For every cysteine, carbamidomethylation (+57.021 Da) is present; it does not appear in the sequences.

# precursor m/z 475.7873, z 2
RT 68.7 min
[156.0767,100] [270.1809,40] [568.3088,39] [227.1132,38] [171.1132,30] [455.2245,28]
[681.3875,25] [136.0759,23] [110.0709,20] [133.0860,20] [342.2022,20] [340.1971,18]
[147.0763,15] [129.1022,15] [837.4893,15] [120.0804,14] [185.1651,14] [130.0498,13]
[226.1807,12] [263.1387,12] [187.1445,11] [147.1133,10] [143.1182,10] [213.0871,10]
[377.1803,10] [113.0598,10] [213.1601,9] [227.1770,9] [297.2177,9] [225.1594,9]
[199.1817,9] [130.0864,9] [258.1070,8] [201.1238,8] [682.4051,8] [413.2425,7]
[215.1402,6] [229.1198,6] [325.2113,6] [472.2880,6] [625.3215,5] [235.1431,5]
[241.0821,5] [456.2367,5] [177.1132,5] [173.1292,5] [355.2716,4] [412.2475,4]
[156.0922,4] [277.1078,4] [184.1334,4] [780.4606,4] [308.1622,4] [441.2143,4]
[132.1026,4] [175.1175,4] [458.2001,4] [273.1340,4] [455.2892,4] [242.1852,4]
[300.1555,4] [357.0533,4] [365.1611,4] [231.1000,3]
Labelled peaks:
* 156.0767 = y1
* 270.1809 = b3
* 568.3088 = y5
* 227.1132 = y2
* 171.1132 = b2
* 455.2245 = y4
* 681.3875 = y6
* 110.0709 = Imm-H
* 342.2022 = internal LID
* 340.1971 = y3
* 837.4893 = y8
* 185.1651 = internal VL-CO
* 143.1182 = a2
* 213.1601 = internal VL
* 227.1770 = internal LI
* 199.1817 = internal LI-CO
* 201.1238 = internal ID-CO
* 413.2425 = internal IDLA
* 229.1198 = internal ID
* 780.4606 = y7
* 455.2892 = internal LIDL
* 242.1852 = a3
* 300.1555 = internal DLA
Suggested sequence: LGVLIDLAH (confident, 99%)
Mods: none; Calculated mass: 949.5597 Da; Share of listed intensity explained: 59%; Bond coverage: 8 of 8; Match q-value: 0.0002; Organism: Homo sapiens; Residues the ladder does not order: none

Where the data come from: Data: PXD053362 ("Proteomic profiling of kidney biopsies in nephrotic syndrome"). The sample originates from Homo sapiens. Sample conditions: material: laser-microdissected kidney biopsy tissue (FFPE); clinical group: idiopathic nephrotic syndrome. Proteins were proteolysed with trypsin. Fragment spectra were generated by HCD and measured on Orbitrap Exploris 480.